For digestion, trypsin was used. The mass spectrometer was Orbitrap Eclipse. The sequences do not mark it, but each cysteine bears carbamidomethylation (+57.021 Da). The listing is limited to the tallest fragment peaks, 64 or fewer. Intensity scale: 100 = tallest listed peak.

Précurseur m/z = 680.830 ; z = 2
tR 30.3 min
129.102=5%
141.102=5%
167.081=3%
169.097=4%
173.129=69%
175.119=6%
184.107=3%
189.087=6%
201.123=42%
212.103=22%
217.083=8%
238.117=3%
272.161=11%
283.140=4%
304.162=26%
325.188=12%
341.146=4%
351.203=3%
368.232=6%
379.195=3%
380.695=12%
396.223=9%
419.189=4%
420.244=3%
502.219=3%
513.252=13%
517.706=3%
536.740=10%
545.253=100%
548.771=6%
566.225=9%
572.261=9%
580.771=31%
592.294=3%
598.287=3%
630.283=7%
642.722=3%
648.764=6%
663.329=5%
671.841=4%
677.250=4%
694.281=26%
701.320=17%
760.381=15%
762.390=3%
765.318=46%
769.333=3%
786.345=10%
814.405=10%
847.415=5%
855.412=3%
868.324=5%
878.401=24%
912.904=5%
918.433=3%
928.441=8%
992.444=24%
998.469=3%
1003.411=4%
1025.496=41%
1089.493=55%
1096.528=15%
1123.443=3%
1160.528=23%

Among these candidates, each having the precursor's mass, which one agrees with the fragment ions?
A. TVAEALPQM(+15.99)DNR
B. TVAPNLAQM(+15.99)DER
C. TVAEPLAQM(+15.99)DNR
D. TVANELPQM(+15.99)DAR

Candidate B: TVAPNLAQM(+15.99)DER.

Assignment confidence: almost certain
Assigned peaks:
AP-CO internal	141.102
AP internal	169.097
a(2)	173.129
y(1)	175.119
PN-CO internal	184.107
b(2)	201.123
PN internal	212.103
b(3)	272.161
APN internal	283.140
y(2)	304.162
PNL internal	325.188
b(4)-H2O	351.203
APNL internal	396.223
y(3)	419.189
y(9)-CH4SO(2+)	513.252
y(9)-NH3(2+)	536.740
y(9)(2+)	545.253
y(10)-CH4SO(2+)	548.771
y(4)	566.225
y(10)-NH3(2+)	572.261
y(10)(2+)	580.771
y(5)-CH4SO	630.283
y(5)-NH3	677.250
y(5)	694.281
y(6)-CH4SO	701.320
y(6)	765.318
y(7)-CH4SO	814.405
y(7)	878.401
y(8)-CH4SO	928.441
y(8)	992.444
y(9)-CH4SO	1025.496
y(9)	1089.493
y(10)	1160.528